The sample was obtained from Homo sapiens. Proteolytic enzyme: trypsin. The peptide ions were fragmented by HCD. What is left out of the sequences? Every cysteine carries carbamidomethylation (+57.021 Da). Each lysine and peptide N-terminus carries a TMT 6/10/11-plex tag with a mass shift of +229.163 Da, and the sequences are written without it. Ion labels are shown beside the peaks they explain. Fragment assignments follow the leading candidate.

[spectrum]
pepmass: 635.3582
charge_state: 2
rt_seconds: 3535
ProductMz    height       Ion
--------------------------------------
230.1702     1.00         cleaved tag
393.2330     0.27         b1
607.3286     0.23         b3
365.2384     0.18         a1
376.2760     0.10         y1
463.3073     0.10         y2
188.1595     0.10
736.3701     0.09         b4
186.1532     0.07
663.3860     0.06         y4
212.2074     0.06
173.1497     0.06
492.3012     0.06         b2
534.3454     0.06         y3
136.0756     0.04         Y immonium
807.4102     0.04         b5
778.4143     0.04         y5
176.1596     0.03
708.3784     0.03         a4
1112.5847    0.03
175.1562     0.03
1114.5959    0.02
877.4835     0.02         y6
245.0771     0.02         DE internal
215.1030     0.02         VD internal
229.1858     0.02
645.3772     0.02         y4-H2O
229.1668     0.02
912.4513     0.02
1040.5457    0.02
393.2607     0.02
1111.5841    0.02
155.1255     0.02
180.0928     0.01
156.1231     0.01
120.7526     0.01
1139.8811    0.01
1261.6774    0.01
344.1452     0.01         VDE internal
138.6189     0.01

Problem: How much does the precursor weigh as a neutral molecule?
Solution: First m/z − 1.00728, then × 2: 1268.702 Da.

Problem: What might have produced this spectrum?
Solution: YVDEASK (prob. 99%)

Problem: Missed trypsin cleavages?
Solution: No missed cleavages.

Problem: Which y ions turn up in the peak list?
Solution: y1, y2, y3, y4, y5 and y6.

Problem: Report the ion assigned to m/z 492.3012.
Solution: m/z 492.3012 is labelled b2, which refers to the first 2 residues (YV), charge 1+.